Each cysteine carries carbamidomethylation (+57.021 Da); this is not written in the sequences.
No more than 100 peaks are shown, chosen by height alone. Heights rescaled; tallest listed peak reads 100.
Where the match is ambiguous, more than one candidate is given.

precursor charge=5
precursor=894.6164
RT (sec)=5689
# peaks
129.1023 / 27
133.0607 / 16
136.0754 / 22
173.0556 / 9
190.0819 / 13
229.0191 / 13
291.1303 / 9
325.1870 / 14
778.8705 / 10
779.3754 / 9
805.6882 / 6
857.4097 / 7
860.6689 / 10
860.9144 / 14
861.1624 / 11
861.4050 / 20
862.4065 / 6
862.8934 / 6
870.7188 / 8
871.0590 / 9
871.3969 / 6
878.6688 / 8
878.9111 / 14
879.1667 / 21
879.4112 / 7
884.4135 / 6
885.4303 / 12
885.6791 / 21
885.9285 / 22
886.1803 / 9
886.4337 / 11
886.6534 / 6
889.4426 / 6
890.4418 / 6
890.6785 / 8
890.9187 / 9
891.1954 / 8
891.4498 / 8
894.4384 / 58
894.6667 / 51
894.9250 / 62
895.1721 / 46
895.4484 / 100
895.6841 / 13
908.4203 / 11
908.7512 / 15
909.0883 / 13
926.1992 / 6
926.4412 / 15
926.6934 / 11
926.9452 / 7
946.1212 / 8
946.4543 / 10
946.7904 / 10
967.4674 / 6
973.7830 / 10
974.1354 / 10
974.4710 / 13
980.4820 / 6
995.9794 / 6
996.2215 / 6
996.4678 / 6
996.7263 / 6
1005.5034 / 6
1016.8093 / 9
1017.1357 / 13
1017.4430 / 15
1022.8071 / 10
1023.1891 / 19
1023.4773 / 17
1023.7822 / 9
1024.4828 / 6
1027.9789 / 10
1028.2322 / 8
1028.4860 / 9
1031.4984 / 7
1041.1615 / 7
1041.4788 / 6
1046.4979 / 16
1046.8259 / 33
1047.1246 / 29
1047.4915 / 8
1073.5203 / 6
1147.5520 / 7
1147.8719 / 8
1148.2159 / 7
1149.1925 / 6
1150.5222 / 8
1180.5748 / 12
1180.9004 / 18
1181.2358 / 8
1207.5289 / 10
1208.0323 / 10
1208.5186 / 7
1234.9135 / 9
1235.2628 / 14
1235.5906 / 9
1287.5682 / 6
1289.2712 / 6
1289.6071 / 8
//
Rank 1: KFWEVISDEHGIDPTGSYHGDSDLQLERINVYYNEATGN
P(correct): 90%
Close rivals: none close
Mods: none
Molecular formula: C197H286N52O68
Error: -1.4 ppm
Explained intensity: 9%
Bond coverage: 6 of 38
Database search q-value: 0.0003
Protein: Tubulin beta-2B chain (TUBB2B, Q9BVA1)
Neutral mass: 4468.046 Da
Order not shown by the fragments: K1-D8, E9-D13, P14-Y18, H19-A36
Marked peaks: 133.0607 (y1), 136.0754 (imm Y), 173.0556 (y2-NH3), 190.0819 (y2), 291.1303 (y3), 778.8705 (b13++), 779.3754 (b13++ M+1), 891.1954 (parent-NH3^5), 1005.5034 (b8), 1031.4984 (b18++), 1041.4788 (y18-NH3++)

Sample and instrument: The origin of the sample is Homo sapiens. The sample was digested using Lys-N. Setup: Orbitrap Eclipse, HCD.